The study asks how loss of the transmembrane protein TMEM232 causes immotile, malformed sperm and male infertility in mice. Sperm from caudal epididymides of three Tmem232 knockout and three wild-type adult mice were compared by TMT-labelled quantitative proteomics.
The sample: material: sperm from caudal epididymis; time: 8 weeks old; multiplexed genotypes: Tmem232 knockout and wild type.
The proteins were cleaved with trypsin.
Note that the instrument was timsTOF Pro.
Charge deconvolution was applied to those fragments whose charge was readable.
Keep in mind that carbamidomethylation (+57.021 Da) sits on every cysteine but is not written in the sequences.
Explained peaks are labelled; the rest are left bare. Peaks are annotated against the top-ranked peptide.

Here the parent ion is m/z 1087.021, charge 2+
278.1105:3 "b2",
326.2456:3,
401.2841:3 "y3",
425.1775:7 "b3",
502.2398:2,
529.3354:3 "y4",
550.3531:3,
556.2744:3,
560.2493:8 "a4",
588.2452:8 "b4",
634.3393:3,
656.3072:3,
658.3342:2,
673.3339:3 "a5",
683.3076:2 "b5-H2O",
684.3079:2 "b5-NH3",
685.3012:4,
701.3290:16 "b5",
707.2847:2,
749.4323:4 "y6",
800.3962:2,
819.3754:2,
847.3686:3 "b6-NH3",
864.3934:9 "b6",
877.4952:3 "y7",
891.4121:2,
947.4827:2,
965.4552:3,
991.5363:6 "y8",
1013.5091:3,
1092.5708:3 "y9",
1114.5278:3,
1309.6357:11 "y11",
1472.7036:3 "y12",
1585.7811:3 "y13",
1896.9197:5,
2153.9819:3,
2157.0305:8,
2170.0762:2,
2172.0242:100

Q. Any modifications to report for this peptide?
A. No, none.

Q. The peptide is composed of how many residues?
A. Peptide length = 17 residues.

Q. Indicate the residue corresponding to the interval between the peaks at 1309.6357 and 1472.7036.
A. A difference of 163.0679 is observed; it matches tyrosine (Y), residue mass 163.0633.

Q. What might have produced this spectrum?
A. YNFYLYGCTNQGYQLLR
ID confidence: 0.90

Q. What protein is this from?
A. Leukemia inhibitory factor receptor (Lifr, P42703), residues 692 to 708.

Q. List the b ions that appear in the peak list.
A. b2, b3, b4, b5 and b6.

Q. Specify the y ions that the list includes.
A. y3, y4, y6, y7, y8, y9, y11, y12 and y13.